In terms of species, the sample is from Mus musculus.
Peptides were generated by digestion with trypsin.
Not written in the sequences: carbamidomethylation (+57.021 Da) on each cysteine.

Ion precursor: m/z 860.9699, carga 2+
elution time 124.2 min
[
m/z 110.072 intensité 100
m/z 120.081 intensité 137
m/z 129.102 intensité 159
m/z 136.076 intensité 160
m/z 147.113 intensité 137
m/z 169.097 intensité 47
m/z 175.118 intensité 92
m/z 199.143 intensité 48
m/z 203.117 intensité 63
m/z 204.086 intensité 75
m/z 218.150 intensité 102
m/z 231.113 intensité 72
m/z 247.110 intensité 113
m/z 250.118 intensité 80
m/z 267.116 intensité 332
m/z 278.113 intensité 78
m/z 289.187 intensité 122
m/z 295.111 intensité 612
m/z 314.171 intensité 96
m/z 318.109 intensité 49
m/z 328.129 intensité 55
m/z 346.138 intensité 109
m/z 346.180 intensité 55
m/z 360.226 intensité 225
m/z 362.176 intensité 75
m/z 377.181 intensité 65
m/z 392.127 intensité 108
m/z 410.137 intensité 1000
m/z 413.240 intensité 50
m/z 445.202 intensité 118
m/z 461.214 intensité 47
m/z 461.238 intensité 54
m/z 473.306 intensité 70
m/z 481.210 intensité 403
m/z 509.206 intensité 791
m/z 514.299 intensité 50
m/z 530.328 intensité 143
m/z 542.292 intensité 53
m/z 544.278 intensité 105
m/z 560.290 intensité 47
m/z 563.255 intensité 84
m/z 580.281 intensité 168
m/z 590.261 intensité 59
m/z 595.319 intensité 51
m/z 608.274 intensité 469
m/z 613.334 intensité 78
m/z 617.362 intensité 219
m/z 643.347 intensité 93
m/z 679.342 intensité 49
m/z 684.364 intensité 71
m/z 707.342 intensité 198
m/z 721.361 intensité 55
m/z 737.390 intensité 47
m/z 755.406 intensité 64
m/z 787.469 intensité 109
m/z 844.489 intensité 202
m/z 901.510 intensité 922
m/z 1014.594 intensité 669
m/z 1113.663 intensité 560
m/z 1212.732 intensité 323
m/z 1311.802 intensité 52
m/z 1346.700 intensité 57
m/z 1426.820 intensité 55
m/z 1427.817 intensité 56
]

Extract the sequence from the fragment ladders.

Taking the precursor at m/z 860.9699 with its charge of 2+, we get a neutral mass of 1719.925 Da.

The y ions, taken from the C-terminus, build up from water plus a proton (19.018):
y1 147.113: +128.095 = K
y2 218.150: +71.037 = A
y3 289.187: +71.037 = A
y4 360.226: +71.039 = A
y5 473.306: +113.080 = L/I
y6 530.328: +57.022 = G
y7 617.362: +87.034 = S
y9 787.469: +170.107 = a gap, perhaps A + V, or G + L/I
y10 844.489: +57.020 = G
y11 901.510: +57.021 = G
y12 1014.594: +113.084 = L/I
y13 1113.663: +99.069 = V
y14 1212.732: +99.069 = V
y15 1311.802: +99.070 = V
y16 1426.820: +115.018 = D
From the end of the y ladder to the whole peptide (MH+): 294.11 = a gap, perhaps F + M(+15.99), or M + Y

b ions read from the N-terminal end; the starting point is a proton (1.007):
b2 295.111: +294.104 = a gap, perhaps F + M(+15.99), or M + Y
b3 410.137: +115.026 = D
b4 509.206: +99.069 = V
b5 608.274: +99.068 = V
b6 707.342: +99.068 = V

Partial sequence: [294.104 Da]DVVVLGG[170.107 Da]SGLAAAK. I and L are not distinguished.

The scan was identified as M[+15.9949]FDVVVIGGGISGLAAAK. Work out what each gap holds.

294.104 Da is M[+15.9949]F, whose residues add up to 294.104.
170.107 Da is GI, whose residues add up to 170.106.
Total: 1719.923 Da calculated, 1719.925 Da from the precursor.

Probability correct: 99%
Fragment assignments: 147.113 y1; 218.150 y2; 289.187 y3; 360.226 y4; 473.306 y5; 530.328 y6; 617.362 y7; 787.469 y9; 844.489 y10; 901.510 y11; 1014.594 y12; 1113.663 y13; 1212.732 y14; 1311.802 y15; 1426.820 y16; 295.111 b2; 410.137 b3; 509.206 b4; 608.274 b5; 707.342 b6; 129.102 y1-H2O; 231.113 b2-CH4SO; 346.138 b3-CH4SO; 392.127 b3-H2O; 544.278 b5-CH4SO; 590.261 b5-H2O; 643.347 b6-CH4SO; 267.116 a2; 481.210 a4; 580.281 a5; 199.143 internal VV; 314.171 internal DVV; 413.240 internal DVVV; 461.238 internal FDVV; 120.081 Imm-F; 1427.817 y16 isotope